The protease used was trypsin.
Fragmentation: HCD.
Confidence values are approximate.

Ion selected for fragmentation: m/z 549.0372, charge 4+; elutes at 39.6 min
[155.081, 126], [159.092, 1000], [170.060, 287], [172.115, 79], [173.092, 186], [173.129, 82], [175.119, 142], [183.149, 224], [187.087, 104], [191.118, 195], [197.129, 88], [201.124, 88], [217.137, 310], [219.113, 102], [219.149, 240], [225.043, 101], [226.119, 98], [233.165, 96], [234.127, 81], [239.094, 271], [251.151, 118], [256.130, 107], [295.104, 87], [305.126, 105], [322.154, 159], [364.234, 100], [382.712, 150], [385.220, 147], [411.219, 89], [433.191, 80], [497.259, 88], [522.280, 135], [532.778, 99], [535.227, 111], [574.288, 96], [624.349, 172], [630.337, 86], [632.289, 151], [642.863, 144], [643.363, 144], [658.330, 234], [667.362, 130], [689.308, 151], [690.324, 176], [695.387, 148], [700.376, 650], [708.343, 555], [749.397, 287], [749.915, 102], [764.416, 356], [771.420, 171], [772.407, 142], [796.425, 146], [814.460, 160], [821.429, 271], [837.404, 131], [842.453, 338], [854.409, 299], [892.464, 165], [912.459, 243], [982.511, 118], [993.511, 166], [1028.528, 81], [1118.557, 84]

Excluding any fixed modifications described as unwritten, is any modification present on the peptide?
Nope.

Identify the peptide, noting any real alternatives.
FAGRPELAWTATAIGEHHTK
Confidence: secure, 99%
Close rivals: none

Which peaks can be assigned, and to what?
imm W (159.092), y6 (708.343), b8 (842.453), y7 (821.429), b6 (658.330), a2 (191.118), b7 (771.420), y9 (993.511), y8 (892.464), a8 (814.460), y3 (385.220), y4 (522.280), b2 (219.113), y10++ (532.778), y7++ (411.219), y9++ (497.259), a6 (630.337), b9 (1028.528)

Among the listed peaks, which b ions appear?
b2, b6, b7, b8 and b9.

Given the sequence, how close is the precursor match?
The error is +3.2 ppm, given a calculated m/z of 549.0354.

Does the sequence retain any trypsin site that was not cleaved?
It has none.